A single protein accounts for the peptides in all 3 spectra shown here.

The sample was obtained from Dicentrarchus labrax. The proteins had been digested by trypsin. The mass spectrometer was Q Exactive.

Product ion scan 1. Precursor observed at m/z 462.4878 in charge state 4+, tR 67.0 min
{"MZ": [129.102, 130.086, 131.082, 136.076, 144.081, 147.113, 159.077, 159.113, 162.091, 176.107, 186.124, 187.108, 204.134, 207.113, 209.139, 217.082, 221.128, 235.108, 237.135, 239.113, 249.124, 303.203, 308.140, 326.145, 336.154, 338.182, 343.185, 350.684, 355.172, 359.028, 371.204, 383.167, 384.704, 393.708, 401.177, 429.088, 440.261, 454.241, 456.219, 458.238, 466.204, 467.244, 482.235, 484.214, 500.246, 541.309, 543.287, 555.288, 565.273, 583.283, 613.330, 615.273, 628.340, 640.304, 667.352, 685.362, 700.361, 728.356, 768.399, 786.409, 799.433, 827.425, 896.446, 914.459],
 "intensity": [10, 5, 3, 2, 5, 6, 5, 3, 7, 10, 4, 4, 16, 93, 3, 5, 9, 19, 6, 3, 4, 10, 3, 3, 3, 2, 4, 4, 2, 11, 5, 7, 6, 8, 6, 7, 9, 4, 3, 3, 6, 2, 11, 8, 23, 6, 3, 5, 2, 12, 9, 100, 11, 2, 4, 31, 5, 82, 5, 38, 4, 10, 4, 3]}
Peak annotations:
y1: 147.113
y2: 204.134
y3: 303.203
y4: 440.261
y5: 541.309
y6: 628.340
y7: 685.362
y7++: 343.185
y8: 786.409
y8++: 393.708
y9++: 467.244
b3: 401.177
b4: 500.246
b5: 615.273
b5++: 308.140
b6: 728.356
b7: 827.425
b8: 914.459
y1-H2O: 129.102
y1-NH3: 130.086
y2-H2O: 186.124
y2-NH3: 187.108
y7-H2O: 667.352
y8-H2O: 768.399
y8-H2O++: 384.704
b3-H2O: 383.167
b4-H2O: 482.235
b8-H2O: 896.446
a2: 217.082
a6: 700.361
a7: 799.433
internal-TG-CO: 131.082
internal-TG: 159.077
internal-SF-CO: 207.113
internal-HV-CO: 209.139
internal-FT-CO: 221.128
internal-SF: 235.108
internal-HV: 237.135
internal-TH: 239.113
internal-FT: 249.124
internal-STH: 326.145
internal-SFT: 336.154
internal-THV: 338.182
internal-RVD: 371.204
Leading candidate: DERVDLVSFTGSTHVGK [0.99]

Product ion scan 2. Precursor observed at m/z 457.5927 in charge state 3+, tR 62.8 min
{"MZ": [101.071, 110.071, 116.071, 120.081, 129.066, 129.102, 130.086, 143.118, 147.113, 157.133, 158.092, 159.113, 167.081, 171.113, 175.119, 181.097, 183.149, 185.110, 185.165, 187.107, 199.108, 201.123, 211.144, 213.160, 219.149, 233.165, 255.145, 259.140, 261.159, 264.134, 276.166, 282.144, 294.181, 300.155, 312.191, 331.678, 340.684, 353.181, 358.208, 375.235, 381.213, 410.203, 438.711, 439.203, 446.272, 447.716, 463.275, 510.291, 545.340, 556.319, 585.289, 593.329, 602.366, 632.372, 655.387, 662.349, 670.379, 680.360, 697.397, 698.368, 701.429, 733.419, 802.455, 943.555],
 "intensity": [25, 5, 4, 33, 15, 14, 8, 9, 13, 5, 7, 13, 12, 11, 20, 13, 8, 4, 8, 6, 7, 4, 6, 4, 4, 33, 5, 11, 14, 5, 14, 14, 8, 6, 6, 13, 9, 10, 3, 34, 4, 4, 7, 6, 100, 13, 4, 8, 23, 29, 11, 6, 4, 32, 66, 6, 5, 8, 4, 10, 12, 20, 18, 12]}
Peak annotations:
y1: 175.119
y2: 276.166
y3: 375.235
y4: 446.272
y5: 545.340
y6: 632.372
y7: 733.419
y9: 943.555
b2: 129.066
y1-NH3: 158.092
y2-NH3: 259.140
y3-NH3: 358.208
y9-H2O++: 463.275
b5-H2O: 410.203
a2: 101.071
internal-PTT-H2O: 282.144
internal-TPL-H2O: 294.181
internal-PTT: 300.155
internal-TPL: 312.191
internal-PTTPL: 510.291
Leading candidate: GAPTTPLTSVAVTR [0.99]

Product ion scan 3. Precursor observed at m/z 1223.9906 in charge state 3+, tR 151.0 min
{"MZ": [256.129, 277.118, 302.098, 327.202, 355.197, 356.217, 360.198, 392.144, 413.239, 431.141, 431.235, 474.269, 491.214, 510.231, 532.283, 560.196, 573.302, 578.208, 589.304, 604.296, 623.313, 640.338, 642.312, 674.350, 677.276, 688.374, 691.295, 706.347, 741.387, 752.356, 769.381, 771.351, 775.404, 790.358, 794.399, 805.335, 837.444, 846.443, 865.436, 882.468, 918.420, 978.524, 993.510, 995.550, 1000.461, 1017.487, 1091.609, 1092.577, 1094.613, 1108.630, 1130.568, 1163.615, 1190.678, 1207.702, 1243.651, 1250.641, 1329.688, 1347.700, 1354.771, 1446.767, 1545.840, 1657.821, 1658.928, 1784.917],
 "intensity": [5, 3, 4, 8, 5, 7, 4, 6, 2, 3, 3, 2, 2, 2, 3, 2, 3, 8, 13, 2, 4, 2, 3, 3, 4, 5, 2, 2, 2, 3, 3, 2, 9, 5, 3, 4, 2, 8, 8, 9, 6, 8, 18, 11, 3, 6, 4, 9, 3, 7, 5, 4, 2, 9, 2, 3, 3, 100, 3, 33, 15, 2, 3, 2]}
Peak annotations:
y3: 360.198
y4: 431.235
y5: 532.283
y6: 589.304
y7: 688.374
y8: 775.404
y9: 846.443
y10: 993.510
y11: 1092.577
y12: 1163.615
y13: 1250.641
y14: 1347.700
y14++: 674.350
y15: 1446.767
y16: 1545.840
y17: 1658.928
b3: 356.217
b9: 882.468
b10: 995.550
b11: 1108.630
b12: 1207.702
b13: 1354.771
b17: 1784.917
y12-H2O++: 573.302
y14-H2O: 1329.688
b8-NH3: 794.399
b9-NH3: 865.436
b10-NH3: 978.524
b11-NH3: 1091.609
b12-NH3: 1190.678
internal-PSA: 256.129
internal-FE: 277.118
internal-DAD: 302.098
internal-NLV: 327.202
internal-VPSA: 355.197
internal-FED: 392.144
internal-LELG: 413.239
internal-EDAD: 431.141
internal-VFED: 491.214
Leading candidate: LLELGGNNAIIVFEDADLNLVVPSAVFASVGTAGQR [0.99]

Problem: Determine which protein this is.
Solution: Alpha-aminoadipic semialdehyde dehydrogenase (aldh7a1, A0A8P4GDB5).

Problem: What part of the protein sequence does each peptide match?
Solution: GAPTTPLTSVAVTR (222-235), DERVDLVSFTGSTHVGK (267-283), LLELGGNNAIIVFEDADLNLVVPSAVFASVGTAGQR (297-332).

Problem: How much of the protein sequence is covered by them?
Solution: 67 of 542 residues; coverage 12%.